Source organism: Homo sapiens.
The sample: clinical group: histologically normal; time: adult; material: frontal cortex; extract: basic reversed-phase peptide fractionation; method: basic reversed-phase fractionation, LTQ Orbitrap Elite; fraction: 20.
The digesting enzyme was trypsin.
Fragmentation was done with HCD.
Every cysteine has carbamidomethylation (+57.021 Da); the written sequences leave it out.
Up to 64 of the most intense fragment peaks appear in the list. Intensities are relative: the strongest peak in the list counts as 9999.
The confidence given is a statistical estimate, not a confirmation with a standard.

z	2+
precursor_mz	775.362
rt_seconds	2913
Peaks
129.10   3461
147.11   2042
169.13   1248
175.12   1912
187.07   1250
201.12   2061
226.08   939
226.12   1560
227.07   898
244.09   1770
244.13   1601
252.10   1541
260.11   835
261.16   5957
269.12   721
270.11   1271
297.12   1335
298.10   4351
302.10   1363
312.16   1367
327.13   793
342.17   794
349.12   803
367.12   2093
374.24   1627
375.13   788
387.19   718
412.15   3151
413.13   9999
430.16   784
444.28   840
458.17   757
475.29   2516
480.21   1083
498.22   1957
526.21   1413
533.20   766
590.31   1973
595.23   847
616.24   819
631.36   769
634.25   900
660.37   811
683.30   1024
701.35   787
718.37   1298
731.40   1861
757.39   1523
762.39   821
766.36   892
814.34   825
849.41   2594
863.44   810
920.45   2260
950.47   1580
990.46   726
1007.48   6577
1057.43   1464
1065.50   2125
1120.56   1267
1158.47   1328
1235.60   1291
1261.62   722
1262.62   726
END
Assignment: QN[+0.9840]ADISAMQDTINK (0.98)
PTMs: deamidation on N2
Bond coverage: 12 of 13
Protein: Neurofilament light polypeptide (NEFL, P07196)
Protein positions: 340-353
Species: Homo sapiens
Residues the ladder does not order: Q1-N2
Fragment matches:
y1-H2O: 129.10
y1: 147.11
internal-N[+0.9840]A: 187.07
internal-IS: 201.12
b2-H2O: 226.08
b2-NH3: 227.07
b2: 244.09
y2-NH3: 244.13
internal-MQ: 260.11
y2: 261.16
b3-H2O: 297.12
b3-NH3: 298.10
internal-N[+0.9840]AD: 302.10
y3: 374.24
internal-MQD: 375.13
internal-ADIS: 387.19
b4-H2O: 412.15
b4-NH3: 413.13
b4: 430.16
y4: 475.29
b5-NH3: 526.21
y5: 590.31
b7-H2O: 683.30
y6-NH3: 701.35
y6: 718.37
parent-H2O++: 766.36
b8-H2O: 814.34
y7: 849.41
y8: 920.45
y9-NH3: 990.46
y9: 1007.48
b10-H2O: 1057.43
y10: 1120.56
b11-H2O: 1158.47
y11: 1235.60